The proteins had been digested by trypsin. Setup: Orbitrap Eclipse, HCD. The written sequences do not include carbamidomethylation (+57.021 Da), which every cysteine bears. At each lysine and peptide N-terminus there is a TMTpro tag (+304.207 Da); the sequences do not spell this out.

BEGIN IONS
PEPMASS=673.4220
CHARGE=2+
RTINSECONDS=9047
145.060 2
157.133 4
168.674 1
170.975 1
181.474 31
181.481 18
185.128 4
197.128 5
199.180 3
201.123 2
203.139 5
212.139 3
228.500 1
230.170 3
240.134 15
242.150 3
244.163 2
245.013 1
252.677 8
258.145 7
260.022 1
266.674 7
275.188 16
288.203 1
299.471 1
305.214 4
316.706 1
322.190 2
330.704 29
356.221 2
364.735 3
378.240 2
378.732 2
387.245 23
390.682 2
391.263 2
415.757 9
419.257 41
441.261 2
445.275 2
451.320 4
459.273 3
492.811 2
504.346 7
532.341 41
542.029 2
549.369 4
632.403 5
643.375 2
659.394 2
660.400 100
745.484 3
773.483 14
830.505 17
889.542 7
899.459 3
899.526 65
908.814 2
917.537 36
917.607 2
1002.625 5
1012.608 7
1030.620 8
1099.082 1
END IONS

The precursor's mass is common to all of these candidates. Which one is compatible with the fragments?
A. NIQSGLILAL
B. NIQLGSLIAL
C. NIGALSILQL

NIQLGSLIAL, labeled B. For the b and y ions, the match counts are 6 for A, 8 for B and 4 for C.

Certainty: 0.99
Peak identities: 660.400 is b3; 899.526 is b6-H2O; 532.341 is b2; 419.257 is b1; 917.537 is b6; 830.505 is b5; 240.134 is internal LGS-H2O; 773.483 is b4; 1030.620 is b7; 1012.608 is b7-H2O; 889.542 is a6; 258.145 is internal LGS; 504.346 is a2; 632.403 is a3; 1002.625 is a7; 203.139 is y2; 305.214 is whole tag; 185.128 is y2-H2O; 242.150 is internal IQ; 745.484 is a4; 145.060 is internal GS; 201.123 is internal SL; 643.375 is b3-NH3; 391.263 is a1